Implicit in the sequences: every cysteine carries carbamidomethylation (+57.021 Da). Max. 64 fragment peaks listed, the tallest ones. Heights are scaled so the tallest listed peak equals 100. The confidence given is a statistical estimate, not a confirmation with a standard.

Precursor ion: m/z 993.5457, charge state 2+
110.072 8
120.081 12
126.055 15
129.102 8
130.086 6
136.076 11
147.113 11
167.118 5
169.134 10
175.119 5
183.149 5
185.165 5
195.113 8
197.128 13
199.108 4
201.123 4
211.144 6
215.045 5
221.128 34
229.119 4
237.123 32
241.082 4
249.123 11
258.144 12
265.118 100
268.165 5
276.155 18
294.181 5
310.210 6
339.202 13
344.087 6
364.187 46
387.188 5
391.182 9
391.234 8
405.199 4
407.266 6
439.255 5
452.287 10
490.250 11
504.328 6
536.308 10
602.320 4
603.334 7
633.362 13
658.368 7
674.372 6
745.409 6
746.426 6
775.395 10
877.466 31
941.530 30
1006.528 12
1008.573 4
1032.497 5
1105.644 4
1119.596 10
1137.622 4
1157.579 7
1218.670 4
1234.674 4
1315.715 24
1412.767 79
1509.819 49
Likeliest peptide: TYVLPPPVIEPLYVEEK (99%)
PTMs: none; Calculated mass: 1985.0761 Da; Error: +0.4 ppm; Matched intensity: 67%; Protein match: MICOS complex subunit MIC60 (LOC118270324, A0A9R0D698); Protein positions: 155-171; Protein's organism: Spodoptera frugiperda; Measured neutral mass: 1985.077 Da; Residues whose order the peaks leave open: T1-Y2, I9-E10, P11-V14
Ion assignments: 129.102 = y1-H2O, 130.086 = y1-NH3, 136.076 = immonium Y, 147.113 = y1, 167.118 = int PP-CO, 169.134 = int PV-CO, 183.149 = int LP-CO, 195.113 = int PP, 197.128 = int PV, 201.123 = int VE-CO, 211.144 = int LP, 229.119 = int VE, 237.123 = a2, 258.144 = y2-H2O, 265.118 = b2, 276.155 = y2, 294.181 = int PPV, 310.210 = int VLP, 364.187 = b3, 387.188 = y3-H2O, 391.234 = int PPPV, 405.199 = y3, 407.266 = int VLPP, 439.255 = int PVIE, 536.308 = int PPVIE, 602.320 = int PLYVE, 633.362 = int PPPVIE, 877.466 = y7, 1119.596 = y9, 1218.670 = y10, 1315.715 = y11, 1412.767 = y12, 1509.819 = y13

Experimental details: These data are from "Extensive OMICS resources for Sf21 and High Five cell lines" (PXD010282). The study's record names Spodoptera frugiperda and Trichoplusia ni. The peptides come from proteins digested with trypsin. The peak lists were processed by MaxQuant, which moves fragments of known charge to their 1+ m/z.